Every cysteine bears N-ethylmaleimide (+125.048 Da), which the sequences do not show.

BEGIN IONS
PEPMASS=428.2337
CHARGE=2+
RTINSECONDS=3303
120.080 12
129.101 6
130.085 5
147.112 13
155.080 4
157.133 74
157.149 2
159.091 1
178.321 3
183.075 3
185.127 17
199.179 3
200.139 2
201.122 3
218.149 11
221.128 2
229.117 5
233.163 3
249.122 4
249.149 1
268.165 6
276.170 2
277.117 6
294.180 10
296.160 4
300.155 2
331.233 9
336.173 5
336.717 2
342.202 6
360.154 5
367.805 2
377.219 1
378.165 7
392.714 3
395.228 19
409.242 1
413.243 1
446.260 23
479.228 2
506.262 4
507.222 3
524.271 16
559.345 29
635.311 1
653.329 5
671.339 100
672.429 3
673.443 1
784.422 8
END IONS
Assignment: ALFETFK
Certainty: 99%
Formula: C42H62N8O11; Precursor error: -1.1 ppm; Intensity explained: 71%; Bond coverage: 6 of 6; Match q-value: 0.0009; Observed mass: 854.453 Da; Order taken from the database: none
Peaks accounted for:
y1 +K: 147.112
y2 +F: 294.180
y3 +T: 395.228
y4 +E: 524.271
y5 +F: 671.339
y5(2+): 336.173
y6 +L: 784.422
y6(2+): 392.714
b2 +AL: 185.127
y1-18: 129.101
y1-17: 130.085
y2-18: 276.170
y3-18: 377.219
y4-18: 506.262
y5-18: 653.329
a2: 157.133
TF-28 internal: 221.128
TF internal: 249.122
FE internal: 277.117
FET-18 internal: 360.154
FET internal: 378.165
imm F: 120.080

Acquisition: The study covers Yarrowia lipolytica and Rhodotorula toruloides. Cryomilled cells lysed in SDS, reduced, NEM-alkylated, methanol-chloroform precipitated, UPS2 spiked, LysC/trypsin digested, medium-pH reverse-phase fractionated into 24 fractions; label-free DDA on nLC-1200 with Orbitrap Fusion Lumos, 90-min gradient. The proteins underwent trypsin digestion. Dissociation method: HCD.